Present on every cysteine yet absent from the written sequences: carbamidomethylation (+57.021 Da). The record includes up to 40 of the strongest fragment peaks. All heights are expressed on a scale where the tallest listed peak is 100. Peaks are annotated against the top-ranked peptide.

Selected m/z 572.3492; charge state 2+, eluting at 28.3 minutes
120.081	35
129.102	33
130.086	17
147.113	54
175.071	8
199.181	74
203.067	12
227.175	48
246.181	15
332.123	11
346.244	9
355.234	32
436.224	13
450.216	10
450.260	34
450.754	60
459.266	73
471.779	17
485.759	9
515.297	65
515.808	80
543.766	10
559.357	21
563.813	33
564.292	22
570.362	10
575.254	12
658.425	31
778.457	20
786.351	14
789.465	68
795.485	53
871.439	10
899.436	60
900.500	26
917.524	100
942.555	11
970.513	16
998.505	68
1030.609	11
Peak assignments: {"y1 +K": 147.11, "y3 +AK": 346.24, "y5 +NV": 559.36, "y6 +V": 658.43, "y7 +M": 789.47, "y8 +Q": 917.52, "y8++": 459.27, "y9 +L": 1030.61, "y9++": 515.81, "b2 +IL": 227.18, "b3 +Q": 355.23, "y1-H2O": 129.10, "y1-NH3": 130.09, "y8-NH3": 900.50, "y8-NH3++": 450.75, "a2": 199.18}
Sequence: ILQMVNVAKK
Probability correct: 99%
Runners-up: -
Elemental formula: C51H94N14O13S; Bond coverage: 7 of 9; Measured neutral mass: 1142.684 Da

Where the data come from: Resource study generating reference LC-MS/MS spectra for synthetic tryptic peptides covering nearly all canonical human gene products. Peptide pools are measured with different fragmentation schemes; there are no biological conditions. Sample details: run type: standard. Frag. method: HCD. No biological sample was used; the peptides were synthesised.